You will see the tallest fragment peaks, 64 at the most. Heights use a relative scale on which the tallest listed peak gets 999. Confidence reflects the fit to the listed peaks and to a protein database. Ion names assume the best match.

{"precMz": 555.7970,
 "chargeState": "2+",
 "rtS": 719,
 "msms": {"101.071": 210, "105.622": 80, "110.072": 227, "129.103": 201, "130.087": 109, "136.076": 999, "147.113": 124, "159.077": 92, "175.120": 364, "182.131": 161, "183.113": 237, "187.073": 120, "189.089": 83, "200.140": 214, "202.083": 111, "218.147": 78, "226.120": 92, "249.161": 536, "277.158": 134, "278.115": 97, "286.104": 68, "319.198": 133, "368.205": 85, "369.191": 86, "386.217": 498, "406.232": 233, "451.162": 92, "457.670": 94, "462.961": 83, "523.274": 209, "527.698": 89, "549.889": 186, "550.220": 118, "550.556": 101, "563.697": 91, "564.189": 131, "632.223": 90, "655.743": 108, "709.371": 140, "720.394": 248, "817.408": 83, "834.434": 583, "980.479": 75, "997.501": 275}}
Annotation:
129.103 y1-H2O
130.087 y1-NH3
136.076 imm Y
147.113 y1
189.089 internal-ST
200.140 y2-H2O
202.083 internal-NS
218.147 y2
249.161 a2
277.158 b2
278.115 internal-YN
319.198 y3
406.232 y4
720.394 y7
817.408 y8-NH3
834.434 y8
980.479 y9-NH3
997.501 y9
Call: IYNSNISTAK
Confidence: 99%
Modifications: none; Formula: C48H79N13O17; Precursor mass error: +7.0 ppm; Intensity explained: 53%; Cleavages seen: 7 of 9; Order not shown by the fragments: S4-I6

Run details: Sample organism: Saccharomyces cerevisiae. Experimental condition: material: mitochondria; genotype: wild type; method: Orbitrap Exploris 480, DDA positive mode. The protease here was trypsin. Fragmentation was carried out by HCD.